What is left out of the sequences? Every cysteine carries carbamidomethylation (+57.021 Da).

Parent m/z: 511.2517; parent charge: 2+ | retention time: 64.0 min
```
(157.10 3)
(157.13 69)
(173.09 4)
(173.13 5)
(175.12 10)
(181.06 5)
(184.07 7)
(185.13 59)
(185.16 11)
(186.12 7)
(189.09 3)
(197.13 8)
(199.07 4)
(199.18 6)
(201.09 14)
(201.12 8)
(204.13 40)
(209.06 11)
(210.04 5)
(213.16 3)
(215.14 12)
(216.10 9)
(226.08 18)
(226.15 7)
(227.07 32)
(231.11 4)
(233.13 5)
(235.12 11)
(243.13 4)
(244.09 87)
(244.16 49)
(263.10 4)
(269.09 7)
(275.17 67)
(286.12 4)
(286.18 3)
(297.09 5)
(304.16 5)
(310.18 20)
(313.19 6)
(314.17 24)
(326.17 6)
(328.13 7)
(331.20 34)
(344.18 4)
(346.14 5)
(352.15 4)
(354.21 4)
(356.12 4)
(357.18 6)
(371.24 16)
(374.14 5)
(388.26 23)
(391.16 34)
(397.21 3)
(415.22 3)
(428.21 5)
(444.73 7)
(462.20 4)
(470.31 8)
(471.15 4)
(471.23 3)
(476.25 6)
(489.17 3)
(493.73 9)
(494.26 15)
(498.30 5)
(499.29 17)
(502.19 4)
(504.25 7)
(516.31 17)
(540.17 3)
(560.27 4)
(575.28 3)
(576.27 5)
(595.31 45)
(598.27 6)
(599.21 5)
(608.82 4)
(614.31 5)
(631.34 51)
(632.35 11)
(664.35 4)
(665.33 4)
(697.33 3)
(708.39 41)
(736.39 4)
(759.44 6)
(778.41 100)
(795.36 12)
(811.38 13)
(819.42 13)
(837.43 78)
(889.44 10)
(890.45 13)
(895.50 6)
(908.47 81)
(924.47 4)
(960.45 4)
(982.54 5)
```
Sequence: DQFDQIAGK
Reliability: near certain, 99%
PTMs: none
Elemental formula: C44H68N12O16
Precursor mass error: +1.2 ppm
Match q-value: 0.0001
Protein: Argininosuccinate synthase (argG, O67213)
Residues: 373-381
Species: Aquifex aeolicus
Neutral mass: 1020.489 Da
Labelled peaks:
ion	m/z
y_7	778.41
b_2	244.09
y_3	275.17
y_6	631.34
y_2	204.13
b_3	391.16
b_2-NH3	227.07
y_4	388.26
b_2-H2O	226.08
y_5	516.31
y_5-NH3	499.29
y_8-NH3	889.44
a_2	216.10
y_8-H2O++	444.73
y_4-NH3++	186.12
int FDQI	504.25
int DQI	357.18
int QIA	313.19
y_6-NH3	614.31
int DQIA	428.21
b_3-NH3	374.14
Probable co-eluting peptide: IAEITYSPK/2 at m/z 511.28, with b_2 185.13, y_2 244.16, b_3 314.17, y_3 331.20, y_4 494.26, y_5 595.31, y_6 708.39, y_7 837.43, y_8 908.47

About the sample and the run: Organism: Aquifex aeolicus. Recorded for this sample: strain: VF5; material: cells; medium: SME mineral medium with thiosulfate under H2/CO2; time: late exponential phase; extract: total protein extract (5% SDS), S-Trap digestion. Cleavage enzyme: trypsin. Acquisition details: instrument Q Exactive, fragmentation HCD.